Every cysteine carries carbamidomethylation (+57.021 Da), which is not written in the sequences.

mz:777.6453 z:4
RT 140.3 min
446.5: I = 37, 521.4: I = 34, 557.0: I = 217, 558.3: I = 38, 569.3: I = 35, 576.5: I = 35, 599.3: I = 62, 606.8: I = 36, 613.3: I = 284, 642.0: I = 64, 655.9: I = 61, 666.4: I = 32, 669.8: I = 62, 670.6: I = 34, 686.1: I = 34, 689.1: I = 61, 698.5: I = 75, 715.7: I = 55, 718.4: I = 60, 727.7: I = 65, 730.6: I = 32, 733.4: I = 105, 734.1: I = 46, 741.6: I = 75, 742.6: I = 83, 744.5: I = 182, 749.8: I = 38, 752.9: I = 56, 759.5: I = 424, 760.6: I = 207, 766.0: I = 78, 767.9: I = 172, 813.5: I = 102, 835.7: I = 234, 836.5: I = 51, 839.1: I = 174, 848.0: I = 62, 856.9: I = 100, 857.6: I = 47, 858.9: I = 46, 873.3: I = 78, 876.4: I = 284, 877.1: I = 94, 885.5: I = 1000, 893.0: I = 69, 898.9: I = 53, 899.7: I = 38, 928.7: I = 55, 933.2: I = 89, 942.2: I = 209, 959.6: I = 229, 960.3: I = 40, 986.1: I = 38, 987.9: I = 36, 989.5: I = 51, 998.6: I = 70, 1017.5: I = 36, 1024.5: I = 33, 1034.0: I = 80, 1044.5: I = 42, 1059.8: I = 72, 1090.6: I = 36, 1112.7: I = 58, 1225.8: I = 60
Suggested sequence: YR[+10.0083]ELQDIIAILGMDELSDEDK[+8.0142]QTVER[+10.0083]
Match probability: 90%
Modifications: a heavy SILAC label on R2, a heavy SILAC label on K21 and a heavy SILAC label on R26
Chemical formula: C113[13C]18H215N25[15N]10O48S
Calculated mass: 3106.5487 Da
Bonds covered: 7 of 25
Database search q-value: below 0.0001
Protein match: ATP synthase subunit beta (atpD, A6QIU7)
Residues: 374-399
Taxon: Staphylococcus aureus
Precursor neutral mass: 3106.552 Da
Order not fixed by the main ion series: Y1-I7, M13-S17, D18-R26
Assigned peaks:
885.5 y15 2+
759.5 y20-H2O 3+ or y20-NH3 3+
876.4 y7-NH3 or y15-H2O 2+
557.0 b9 2+
942.2 y16 2+
856.9 y14 2+
877.1 b15-H2O 2+ or y15-NH3 2+
1034.0 y18 2+
998.6 y17 2+
1225.8 b10
1112.7 b9
986.1 b17 2+
1090.6 y19 2+

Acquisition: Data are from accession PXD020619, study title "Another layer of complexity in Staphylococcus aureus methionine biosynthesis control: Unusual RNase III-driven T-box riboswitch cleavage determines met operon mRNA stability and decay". The sample under study is from Staphylococcus aureus subsp. aureus str. Newman. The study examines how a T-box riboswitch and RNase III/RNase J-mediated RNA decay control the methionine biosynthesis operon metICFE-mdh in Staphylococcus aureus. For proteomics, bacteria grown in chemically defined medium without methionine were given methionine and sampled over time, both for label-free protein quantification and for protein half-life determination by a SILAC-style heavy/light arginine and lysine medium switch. Protease for the digest: trypsin. MS2 fragmentation method: CID. Fragment m/z values are accurate only to about 0.5.